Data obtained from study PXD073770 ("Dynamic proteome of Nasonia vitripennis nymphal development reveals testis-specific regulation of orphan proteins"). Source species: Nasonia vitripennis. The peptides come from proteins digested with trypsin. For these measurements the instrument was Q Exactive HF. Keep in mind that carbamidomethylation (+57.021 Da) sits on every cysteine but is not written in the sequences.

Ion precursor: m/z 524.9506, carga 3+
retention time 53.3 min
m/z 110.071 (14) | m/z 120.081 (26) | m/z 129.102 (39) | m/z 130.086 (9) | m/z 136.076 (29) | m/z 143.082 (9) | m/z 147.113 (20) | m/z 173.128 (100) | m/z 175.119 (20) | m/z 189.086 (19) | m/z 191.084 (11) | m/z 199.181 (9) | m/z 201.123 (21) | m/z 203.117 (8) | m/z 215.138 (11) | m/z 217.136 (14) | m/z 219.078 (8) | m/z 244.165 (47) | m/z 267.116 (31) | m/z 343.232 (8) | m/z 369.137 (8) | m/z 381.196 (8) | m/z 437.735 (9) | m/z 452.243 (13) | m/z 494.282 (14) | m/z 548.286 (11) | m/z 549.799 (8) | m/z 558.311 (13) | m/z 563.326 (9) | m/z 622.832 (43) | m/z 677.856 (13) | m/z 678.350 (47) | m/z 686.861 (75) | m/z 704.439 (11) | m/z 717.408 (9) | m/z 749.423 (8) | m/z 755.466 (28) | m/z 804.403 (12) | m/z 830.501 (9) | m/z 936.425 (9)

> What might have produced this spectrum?
SLQEQLLEAETRR - very strong, 99%

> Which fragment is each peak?
  173.128 a2
  686.861 y11++
  678.350 y11-NH3++
  622.832 y10++
  201.123 b2
  175.119 y1
  494.282 y8++
  558.311 y9++
  677.856 y11-H2O++
  381.196 y6++
  549.799 y9-NH3++